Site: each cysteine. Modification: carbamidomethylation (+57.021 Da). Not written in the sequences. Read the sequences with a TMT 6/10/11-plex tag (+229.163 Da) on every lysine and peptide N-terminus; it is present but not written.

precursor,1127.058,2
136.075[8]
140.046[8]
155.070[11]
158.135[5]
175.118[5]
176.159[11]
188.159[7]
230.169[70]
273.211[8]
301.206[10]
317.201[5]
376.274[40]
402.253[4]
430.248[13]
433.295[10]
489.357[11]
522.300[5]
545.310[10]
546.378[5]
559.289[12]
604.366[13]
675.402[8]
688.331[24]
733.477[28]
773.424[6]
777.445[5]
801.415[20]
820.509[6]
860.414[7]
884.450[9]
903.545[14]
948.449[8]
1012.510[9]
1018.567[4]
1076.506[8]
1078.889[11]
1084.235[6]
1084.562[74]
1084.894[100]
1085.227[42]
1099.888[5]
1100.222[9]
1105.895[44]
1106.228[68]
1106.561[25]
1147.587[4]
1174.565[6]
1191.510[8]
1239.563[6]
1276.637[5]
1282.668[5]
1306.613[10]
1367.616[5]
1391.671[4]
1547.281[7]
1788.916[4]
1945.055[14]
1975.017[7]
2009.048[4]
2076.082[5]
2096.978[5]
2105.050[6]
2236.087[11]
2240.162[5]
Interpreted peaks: 376.274 = y1, 433.295 = y2, 546.378 = y3, 777.445 = y5, 317.201 = b1, 545.310 = b3, 860.414 = b6, 1191.510 = b9, 230.169 = tag ion
Best hit: SLDEADSEDWVCALGK
Match probability: 90%
Modifications: only the fixed ones | Chemical formula: C91[13C]8H155N21[15N]2O34S | Monoisotopic mass: 2252.1037 Da | Bond coverage: 8 of 15 | Organism: Nematostella vectensis

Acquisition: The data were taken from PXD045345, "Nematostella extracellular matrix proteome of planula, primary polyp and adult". Sample origin: Nematostella vectensis. Experimental condition: material: decellularized mesoglea (extracellular matrix). Proteolytic enzyme: trypsin. The measurements were made on Q Exactive.